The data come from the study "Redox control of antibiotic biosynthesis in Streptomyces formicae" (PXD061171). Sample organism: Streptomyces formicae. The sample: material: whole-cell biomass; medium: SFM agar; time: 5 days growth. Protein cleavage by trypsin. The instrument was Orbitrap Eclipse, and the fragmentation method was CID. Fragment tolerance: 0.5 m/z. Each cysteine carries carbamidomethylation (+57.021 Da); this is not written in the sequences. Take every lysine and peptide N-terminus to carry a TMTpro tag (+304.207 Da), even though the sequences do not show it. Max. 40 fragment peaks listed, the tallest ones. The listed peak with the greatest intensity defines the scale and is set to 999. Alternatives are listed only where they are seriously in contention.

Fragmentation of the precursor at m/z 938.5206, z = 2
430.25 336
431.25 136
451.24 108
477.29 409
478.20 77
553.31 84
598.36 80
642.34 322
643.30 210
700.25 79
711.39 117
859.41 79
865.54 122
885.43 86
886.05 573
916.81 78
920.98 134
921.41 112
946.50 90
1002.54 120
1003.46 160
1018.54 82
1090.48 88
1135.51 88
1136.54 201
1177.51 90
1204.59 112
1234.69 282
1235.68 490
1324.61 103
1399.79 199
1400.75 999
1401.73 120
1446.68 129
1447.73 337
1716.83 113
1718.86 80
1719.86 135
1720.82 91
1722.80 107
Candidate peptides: {"GDPVWYLVPDGVVR": "90%"}
PTMs: only the fixed ones
Chemical formula: C82[13C]7H135N19[15N]2O23
Theoretical neutral mass: 1875.0215 Da
Backbone bonds with an ion: 5 of 13
Observed mass: 1875.027 Da
Peak annotations: y4+ 430.25, y4+ isotope 431.25, b2+ 477.29, b2+ isotope 478.20, y6+ 642.34, y12++ 700.25, b5+ 859.41, b7+ 1135.51, b8+ 1234.69, y12+ 1399.79, b10+ 1446.68